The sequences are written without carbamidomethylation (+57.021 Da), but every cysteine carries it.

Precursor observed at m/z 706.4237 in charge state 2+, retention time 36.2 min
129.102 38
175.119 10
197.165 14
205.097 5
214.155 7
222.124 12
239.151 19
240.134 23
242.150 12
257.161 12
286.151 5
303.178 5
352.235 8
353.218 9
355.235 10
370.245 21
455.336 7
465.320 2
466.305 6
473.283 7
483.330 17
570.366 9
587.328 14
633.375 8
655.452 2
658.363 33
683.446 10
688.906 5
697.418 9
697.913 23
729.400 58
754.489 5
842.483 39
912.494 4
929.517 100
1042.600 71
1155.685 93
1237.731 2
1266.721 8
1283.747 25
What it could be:
  KQLLSLAANGIQR, probability 99%
Chemical formula: C61H110N20O18
Calculated mass: 1410.8307 Da
Error: +1.5 ppm
Share of listed intensity explained: 90%
From protein: Nucleoporin p58/p45 (NUP58, Q9BVL2)
Species: Homo sapiens
Precursor neutral mass: 1410.833 Da
Order not shown by the fragments: G10-I11
Peak assignments: 175.119 -> y1, 303.178 -> y2, 473.283 -> y4, 587.328 -> y5, 658.363 -> y6, 729.400 -> y7, 842.483 -> y8, 929.517 -> y9, 1042.600 -> y10, 1155.685 -> y11, 1283.747 -> y12, 257.161 -> b2, 370.245 -> b3, 483.330 -> b4, 570.366 -> b5, 683.446 -> b6, 754.489 -> b7, 1237.731 -> b12, 286.151 -> y2-NH3, 912.494 -> y9-NH3, 1266.721 -> y12-NH3, 633.375 -> y12-H2O++, 239.151 -> b2-H2O, 240.134 -> b2-NH3, 352.235 -> b3-H2O, 353.218 -> b3-NH3, 465.320 -> b4-H2O, 466.305 -> b4-NH3, 455.336 -> a4, 655.452 -> a6, 697.418 -> precursor-H2O++, 697.913 -> precursor-NH3++, 214.155 -> internal QL-CO, 242.150 -> internal QL, 355.235 -> internal QLL

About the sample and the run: Source organism: Homo sapiens. Spectra were acquired by HCD fragmentation.